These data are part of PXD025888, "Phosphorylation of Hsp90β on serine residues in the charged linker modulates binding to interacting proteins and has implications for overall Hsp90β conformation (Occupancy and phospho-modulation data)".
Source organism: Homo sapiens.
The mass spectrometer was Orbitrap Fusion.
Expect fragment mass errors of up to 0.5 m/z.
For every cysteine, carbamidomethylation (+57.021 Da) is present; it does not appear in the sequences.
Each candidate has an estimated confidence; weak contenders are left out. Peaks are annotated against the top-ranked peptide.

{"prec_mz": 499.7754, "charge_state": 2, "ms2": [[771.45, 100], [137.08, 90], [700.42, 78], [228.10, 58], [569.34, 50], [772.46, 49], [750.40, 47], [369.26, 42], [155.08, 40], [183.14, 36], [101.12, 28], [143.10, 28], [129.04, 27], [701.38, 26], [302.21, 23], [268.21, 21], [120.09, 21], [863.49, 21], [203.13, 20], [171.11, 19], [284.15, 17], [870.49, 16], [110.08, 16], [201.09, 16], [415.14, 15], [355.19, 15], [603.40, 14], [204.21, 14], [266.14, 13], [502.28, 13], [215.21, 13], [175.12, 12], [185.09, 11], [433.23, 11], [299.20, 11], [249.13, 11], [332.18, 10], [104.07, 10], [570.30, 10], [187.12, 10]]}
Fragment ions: 155.08 y1, 268.21 y2, 369.26 y3, 569.34 y5, 700.42 y6, 771.45 y7, 870.49 y8, 129.04 b2, 228.10 b3, 299.20 b4, 137.08 y1-H2O, 101.12 a2, 104.07 imm(M), 570.30 y5 13C, 701.38 y6 13C, 772.46 y7 13C
Possible identities:
  GAVAMAETLK(+8): high
Calculated monoisotopic mass: 997.5358 Da | Cleavages seen: 7 of 9 | From protein: Ran GTPase-activating protein 1 (RANGAP1, P46060) | Residues: 252-261 | Taxon: Homo sapiens | Precursor neutral mass: 997.536 Da | Stretches of unproven order: G1-A2, A6-E7